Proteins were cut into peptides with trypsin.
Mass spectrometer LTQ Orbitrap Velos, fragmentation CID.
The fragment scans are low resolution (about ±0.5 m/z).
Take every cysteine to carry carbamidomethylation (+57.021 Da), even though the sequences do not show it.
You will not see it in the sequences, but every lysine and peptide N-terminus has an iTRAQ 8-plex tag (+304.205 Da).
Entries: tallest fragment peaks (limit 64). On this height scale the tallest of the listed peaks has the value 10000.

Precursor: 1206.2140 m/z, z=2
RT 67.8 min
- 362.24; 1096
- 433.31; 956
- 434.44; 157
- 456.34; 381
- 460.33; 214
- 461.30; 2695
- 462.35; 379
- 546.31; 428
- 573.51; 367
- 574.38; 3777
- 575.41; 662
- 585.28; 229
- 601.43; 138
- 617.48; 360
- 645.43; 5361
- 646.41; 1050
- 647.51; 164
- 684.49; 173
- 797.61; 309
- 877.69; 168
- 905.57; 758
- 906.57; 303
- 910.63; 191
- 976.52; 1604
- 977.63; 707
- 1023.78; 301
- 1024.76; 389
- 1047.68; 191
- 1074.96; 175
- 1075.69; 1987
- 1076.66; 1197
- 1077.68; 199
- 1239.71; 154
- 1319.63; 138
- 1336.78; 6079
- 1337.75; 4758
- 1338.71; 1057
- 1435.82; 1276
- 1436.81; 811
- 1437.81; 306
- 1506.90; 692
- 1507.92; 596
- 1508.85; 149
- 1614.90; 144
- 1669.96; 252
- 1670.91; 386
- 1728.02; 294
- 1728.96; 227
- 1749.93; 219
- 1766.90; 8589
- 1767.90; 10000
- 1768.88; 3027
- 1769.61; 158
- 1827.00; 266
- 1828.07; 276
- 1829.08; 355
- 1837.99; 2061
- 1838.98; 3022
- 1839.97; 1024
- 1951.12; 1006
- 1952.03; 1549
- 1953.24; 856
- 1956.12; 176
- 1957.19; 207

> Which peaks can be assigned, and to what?
456.34 -> y4, 585.28 -> y5, 684.49 -> y6, 797.61 -> y7, 910.63 -> y8, 1023.78 -> y9, 1239.71 -> y11, 1336.78 -> y12, 1435.82 -> y13, 1506.90 -> y14, 1669.96 -> y15, 1766.90 -> y16, 1837.99 -> y17, 1951.12 -> y18, 362.24 -> b1, 461.30 -> b2, 574.38 -> b3, 645.43 -> b4, 905.57 -> b6, 976.52 -> b7, 1075.69 -> b8, 1614.90 -> b13, 1728.02 -> b14, 1827.00 -> b15, 1956.12 -> b16, 1749.93 -> y16-NH3, 433.31 -> a2, 546.31 -> a3, 617.48 -> a4, 1047.68 -> a8, 462.35 -> b2 isotope, 575.41 -> b3 isotope, 646.41 -> b4 isotope, 906.57 -> b6 isotope, 977.63 -> b7 isotope, 1076.66 -> b8 isotope, 1337.75 -> y12 isotope, 1436.81 -> y13 isotope, 1507.92 -> y14 isotope, 1728.96 -> b14 isotope, 1767.90 -> y16 isotope, 1828.07 -> b15 isotope, 1957.19 -> b16 isotope

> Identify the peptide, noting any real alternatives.
GVLAPYAVPSELLLVEAIPR, probability 0.99

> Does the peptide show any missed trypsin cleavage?
None were missed.